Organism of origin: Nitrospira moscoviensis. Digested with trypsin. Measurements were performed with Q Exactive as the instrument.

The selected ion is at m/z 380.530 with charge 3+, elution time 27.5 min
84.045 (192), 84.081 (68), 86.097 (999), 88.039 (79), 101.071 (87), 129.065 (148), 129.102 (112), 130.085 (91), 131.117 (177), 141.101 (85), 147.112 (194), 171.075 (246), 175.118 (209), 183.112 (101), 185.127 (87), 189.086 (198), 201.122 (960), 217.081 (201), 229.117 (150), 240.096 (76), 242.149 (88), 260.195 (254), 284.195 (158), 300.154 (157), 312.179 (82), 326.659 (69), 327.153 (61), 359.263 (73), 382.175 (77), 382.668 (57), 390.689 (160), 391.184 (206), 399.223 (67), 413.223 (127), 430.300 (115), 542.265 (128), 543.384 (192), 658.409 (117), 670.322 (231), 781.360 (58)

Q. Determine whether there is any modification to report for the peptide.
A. Modifications to report: none.

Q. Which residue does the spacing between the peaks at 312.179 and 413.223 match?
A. The observed gap, 101.044, agrees with the residue mass of threonine (T), 101.048.

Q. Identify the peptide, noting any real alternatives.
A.
- DLLQQETHR | 99%

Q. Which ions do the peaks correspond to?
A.
84.045,imm. E-H2O
86.097,imm. L/I
88.039,a1
101.071,imm. Q
175.118,y1
201.122,a2
229.117,b2
242.149,internal-LQ
312.179,y2
326.659,y5-H2O++
327.153,y5-NH3++
390.689,y6-H2O++
391.184,y6-NH3++
413.223,y3
542.265,y4
670.322,y5
781.360,y6-NH3
Another precursor seems to contribute: TDLAVIK, charge 2, m/z 380.23; its peaks: y1 147.112, b2 217.081, y2 260.195, y3 359.263, y4 430.300, y5 543.384, y6 658.409